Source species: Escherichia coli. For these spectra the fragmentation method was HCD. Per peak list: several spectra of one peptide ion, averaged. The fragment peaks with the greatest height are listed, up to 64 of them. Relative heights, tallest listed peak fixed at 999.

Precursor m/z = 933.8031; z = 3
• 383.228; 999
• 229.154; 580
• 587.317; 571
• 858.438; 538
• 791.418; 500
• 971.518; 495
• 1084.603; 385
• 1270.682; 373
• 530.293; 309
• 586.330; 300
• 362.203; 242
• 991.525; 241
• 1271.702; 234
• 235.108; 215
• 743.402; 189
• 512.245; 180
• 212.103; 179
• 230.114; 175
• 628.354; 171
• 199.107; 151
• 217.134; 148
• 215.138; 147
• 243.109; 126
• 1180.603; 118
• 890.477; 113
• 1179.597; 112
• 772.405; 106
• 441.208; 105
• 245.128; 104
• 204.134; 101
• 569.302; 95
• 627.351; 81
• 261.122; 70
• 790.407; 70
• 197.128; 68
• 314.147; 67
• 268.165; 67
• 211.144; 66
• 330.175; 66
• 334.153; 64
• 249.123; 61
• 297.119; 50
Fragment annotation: [(587.317, "y7"), (530.293, "y6"), (362.203, "y4"), (991.525, "y11"), (743.402, "y9"), (512.245, "b5"), (212.103, "int. AGT-H2O"), (230.114, "int. AGT"), (199.107, "b2"), (890.477, "y10"), (441.208, "b4"), (204.134, "y2"), (569.302, "y7-H2O"), (314.147, "int. NQA")]
Best hit: TPNQAQYIAN[Deamidated]ILDHDITFGVGPAGTGK
Est. probability: 85%
Other candidates: none close
Modifications: deamidation on N10
Share of listed intensity explained: 30%
Source protein: PhoH-like protein (ybeZ, P0A9K3)
Species: Escherichia coli
Order taken from the database: T1-P2, N3-Q4, Q6-I16, G19-V20, P22-A23, G24-T25, G26-K27